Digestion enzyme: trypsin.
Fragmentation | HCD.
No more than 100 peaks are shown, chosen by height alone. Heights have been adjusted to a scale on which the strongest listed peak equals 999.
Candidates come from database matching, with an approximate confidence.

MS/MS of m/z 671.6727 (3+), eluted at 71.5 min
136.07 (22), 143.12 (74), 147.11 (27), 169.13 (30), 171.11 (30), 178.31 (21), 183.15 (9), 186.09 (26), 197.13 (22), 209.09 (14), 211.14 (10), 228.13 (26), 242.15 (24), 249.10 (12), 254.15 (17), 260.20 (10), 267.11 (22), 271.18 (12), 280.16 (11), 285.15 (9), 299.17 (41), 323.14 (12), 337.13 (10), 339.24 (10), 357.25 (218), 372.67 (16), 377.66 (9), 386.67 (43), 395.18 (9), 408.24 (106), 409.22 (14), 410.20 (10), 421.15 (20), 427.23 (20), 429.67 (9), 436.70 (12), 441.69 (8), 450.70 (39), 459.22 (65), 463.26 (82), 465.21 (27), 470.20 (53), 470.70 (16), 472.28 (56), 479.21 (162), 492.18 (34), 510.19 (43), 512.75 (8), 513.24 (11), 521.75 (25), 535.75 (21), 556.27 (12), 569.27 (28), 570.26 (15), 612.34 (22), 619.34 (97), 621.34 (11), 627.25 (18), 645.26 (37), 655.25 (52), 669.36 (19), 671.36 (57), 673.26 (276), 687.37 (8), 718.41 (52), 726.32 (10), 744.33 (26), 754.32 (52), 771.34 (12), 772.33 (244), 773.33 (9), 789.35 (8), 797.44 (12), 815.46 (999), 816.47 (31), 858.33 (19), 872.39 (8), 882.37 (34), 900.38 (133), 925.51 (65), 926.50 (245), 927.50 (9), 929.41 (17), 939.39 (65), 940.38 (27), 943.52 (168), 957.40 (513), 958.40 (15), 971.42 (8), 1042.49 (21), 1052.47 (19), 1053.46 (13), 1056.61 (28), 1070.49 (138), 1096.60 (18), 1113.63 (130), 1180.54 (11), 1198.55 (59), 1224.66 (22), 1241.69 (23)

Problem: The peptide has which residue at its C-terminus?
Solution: Residue: lysine (K).

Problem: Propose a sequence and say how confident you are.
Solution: EHGDAYVQGIQPVFDPLK
Confidence: near certain, 99%
Other candidates: nothing close

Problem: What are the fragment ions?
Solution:
136.07: imm. Y
143.12: int GI-CO
147.11: y1+
169.13: int PV-CO
171.11: int GI
183.15: int PL-CO
186.09: int QG
197.13: int PV
211.14: int PL
228.13: int VQ
242.15: int IQ
249.10: b2-H2O+
260.20: y2+
267.11: b2+
285.15: int VQG
299.17: int QGI
337.13: b6++
339.24: y3-H2O+
357.25: y3+
377.66: b7-H2O++
386.67: b7++
408.24: y7++
421.15: b4-H2O+
427.23: int QGIQ
441.69: b8-H2O++
450.70: b8++
459.22: int PVFD
463.26: y8-H2O++
470.20: b9-H2O++
470.70: b9-NH3++
472.28: y4+
479.21: b9++
492.18: b5-H2O+
510.19: b5+
535.75: b10++
612.34: y11-H2O++
619.34: y5+
621.34: y11++
655.25: b6-H2O+
669.36: int PVFDPL
718.41: y6+
744.33: a7+
754.32: b7-H2O+
772.33: b7+
773.33: b7+ isotope
815.46: y7+
816.47: y7+ isotope
872.39: a8+
882.37: b8-H2O+
900.38: b8+
925.51: y8-H2O+
926.50: y8-NH3+
927.50: y8-NH3+ isotope
929.41: a9+
939.39: b9-H2O+
940.38: b9-NH3+
943.52: y8+
957.40: b9+
958.40: b9+ isotope
1042.49: a10+
1052.47: b10-H2O+
1053.46: b10-NH3+
1056.61: y9+
1070.49: b10+
1096.60: y10-NH3+
1113.63: y10+
1180.54: b11-H2O+
1198.55: b11+
1224.66: y11-NH3+
1241.69: y11+

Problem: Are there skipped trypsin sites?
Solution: Count: 0.

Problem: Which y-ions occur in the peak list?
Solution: y1, y2, y3, y4, y5, y6, y7, y8, y9, y10 and y11.